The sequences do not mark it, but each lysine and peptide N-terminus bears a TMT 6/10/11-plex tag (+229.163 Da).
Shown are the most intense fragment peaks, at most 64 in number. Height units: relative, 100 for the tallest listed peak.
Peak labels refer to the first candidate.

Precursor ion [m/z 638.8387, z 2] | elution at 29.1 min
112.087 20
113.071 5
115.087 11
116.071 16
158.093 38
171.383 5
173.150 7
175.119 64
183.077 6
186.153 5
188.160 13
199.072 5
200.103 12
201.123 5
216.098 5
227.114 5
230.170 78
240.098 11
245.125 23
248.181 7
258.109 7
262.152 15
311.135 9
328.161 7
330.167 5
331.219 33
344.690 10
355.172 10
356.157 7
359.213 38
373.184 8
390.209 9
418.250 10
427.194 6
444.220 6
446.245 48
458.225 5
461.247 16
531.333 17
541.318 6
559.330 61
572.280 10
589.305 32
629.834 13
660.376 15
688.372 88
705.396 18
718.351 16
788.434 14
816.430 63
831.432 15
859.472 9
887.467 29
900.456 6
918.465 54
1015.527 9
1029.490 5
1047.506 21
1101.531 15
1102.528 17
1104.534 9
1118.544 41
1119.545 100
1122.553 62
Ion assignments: y1+ = 175.12, y2+ = 262.15, y3+ = 390.21, y4+ = 461.25, y5+ = 589.31, y6+ = 718.35, y7+ = 831.43, y8+ = 918.47, b1+ = 359.21, b2+ = 446.25, b3+ = 559.33, b4+ = 688.37, b5+ = 816.43, b6+ = 887.47, b7+ = 1015.53, y1-NH3+ = 158.09, y2-NH3+ = 245.13, y3-NH3+ = 373.18, y4-NH3+ = 444.22, y5-NH3+ = 572.28, y8-H2O+ = 900.46, b3-H2O+ = 541.32, a1+ = 331.22, a2+ = 418.25, a3+ = 531.33, a4+ = 660.38, a5+ = 788.43, a6+ = 859.47, prec-H2O++ = 629.83, QA internal = 200.10, SL internal = 201.12, QS internal = 216.10, EQ-H2O internal = 240.10, EQ internal = 258.11, QAQ internal = 328.16, SLE internal = 330.17, SLEQ internal = 458.23, immonium R-NH3 = 112.09, cleaved tag = 230.17
Top candidate: ESLEQAQSR
Probability: 0.99
Bonds covered: 8 of 8 | Source protein: Rap guanine nucleotide exchange factor 2 (RAPGEF2, Q9Y4G8) | Residues: 1315-1323 | Protein's organism: Homo sapiens

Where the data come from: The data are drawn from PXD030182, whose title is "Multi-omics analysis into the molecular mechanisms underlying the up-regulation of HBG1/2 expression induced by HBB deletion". Sample: Homo sapiens. Sample details: strain: HUDEP2; material: cells; mixed conditions: wild type and HBB knockout. Digestion: trypsin. Acquisition details: instrument LTQ Orbitrap, fragmentation HCD.